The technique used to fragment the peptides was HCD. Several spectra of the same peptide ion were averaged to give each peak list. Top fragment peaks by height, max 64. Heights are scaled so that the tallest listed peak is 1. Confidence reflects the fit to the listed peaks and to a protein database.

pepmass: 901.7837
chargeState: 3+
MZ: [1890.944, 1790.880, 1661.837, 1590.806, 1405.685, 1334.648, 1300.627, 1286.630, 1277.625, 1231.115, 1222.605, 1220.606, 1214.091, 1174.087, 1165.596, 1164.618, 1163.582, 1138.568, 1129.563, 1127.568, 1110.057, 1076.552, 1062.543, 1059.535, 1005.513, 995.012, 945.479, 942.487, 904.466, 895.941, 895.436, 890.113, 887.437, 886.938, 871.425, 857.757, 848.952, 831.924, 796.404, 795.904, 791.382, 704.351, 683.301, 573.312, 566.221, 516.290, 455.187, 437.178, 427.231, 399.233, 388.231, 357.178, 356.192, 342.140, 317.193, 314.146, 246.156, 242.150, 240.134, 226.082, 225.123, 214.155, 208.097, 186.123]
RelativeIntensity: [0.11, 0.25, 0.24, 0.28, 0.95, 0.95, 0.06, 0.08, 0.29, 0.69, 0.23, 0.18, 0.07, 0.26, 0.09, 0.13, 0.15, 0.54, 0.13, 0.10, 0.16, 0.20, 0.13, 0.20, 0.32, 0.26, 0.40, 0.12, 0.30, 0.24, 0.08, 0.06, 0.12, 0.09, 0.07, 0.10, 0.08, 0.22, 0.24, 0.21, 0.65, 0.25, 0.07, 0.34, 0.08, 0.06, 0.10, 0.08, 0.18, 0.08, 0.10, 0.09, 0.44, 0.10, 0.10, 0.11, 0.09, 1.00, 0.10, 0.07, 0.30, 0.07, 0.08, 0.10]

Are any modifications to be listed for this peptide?
Yes (carboxymethylation on K12).

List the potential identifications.
* IQNAGTEVVEAK(cm)AGGGSATLSMGQAAAR	99%

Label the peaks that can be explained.
214.16 -> a2 | 225.12 -> b2-NH3 | 242.15 -> b2 | 246.16 -> y2 | 314.15 -> int(QNA) | 317.19 -> y3 | 356.19 -> b3 | 388.23 -> y4 | 399.23 -> a4 | 427.23 -> b4 | 516.29 -> y5 | 573.31 -> y6 | 704.35 -> y7 | 791.38 -> y8 | 887.44 -> y9-NH3 | 904.47 -> y9 | 1005.51 -> y10 | 1059.54 -> y11-NH3 | 1076.55 -> y11 | 1163.58 -> y12 | 1220.61 -> y13 | 1222.61 -> y26-H2O 2+ | 1277.63 -> y14 | 1286.63 -> y27-H2O 2+ | 1334.65 -> y15 | 1405.69 -> y16 | 1890.94 -> y20

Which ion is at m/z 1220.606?
That peak, m/z 1220.606, is y13: the last 13 residues (GSATLSMGQAAAR), charge 1+.